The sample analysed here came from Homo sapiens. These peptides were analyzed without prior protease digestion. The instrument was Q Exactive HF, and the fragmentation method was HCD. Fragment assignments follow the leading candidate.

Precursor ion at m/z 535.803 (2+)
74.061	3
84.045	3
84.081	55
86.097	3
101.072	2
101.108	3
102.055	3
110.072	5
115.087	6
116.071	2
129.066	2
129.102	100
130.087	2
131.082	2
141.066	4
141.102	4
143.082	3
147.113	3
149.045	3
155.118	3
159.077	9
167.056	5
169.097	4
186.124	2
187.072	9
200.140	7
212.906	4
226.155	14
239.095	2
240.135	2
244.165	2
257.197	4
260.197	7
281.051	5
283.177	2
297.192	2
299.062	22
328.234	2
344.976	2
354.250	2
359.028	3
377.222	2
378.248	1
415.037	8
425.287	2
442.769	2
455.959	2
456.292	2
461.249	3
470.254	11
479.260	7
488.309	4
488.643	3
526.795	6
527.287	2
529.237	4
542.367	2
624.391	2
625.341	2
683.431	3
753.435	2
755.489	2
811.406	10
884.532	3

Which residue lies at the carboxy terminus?
Leucine or isoleucine, i.e. L/I.

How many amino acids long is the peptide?
Its length is 10 residues.

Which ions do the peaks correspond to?
84.045 imm E-H2O, 84.081 imm K-NH3, 86.097 imm L/I, 101.108 imm K, 102.055 imm E, 159.077 a2, 187.072 b2, 260.197 y2, 378.248 y7^2+, 442.769 y8^2+, 461.249 b9-H2O^2+, 470.254 b9^2+, 526.795 prec-H2O^2+, 527.287 prec-NH3^2+, 529.237 b5, 542.367 y5, 755.489 y7, 811.406 b8, 884.532 y8

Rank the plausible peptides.
GEEGRPGKKL [98%]

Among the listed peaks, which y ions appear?
y2, y5, y7 and y8.

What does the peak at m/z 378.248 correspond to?
The signal at m/z 378.248 is annotated y7^2+: the last 7 residues (GRPGKKL), charge 2+.

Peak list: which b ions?
b2, b5, b8 and b9.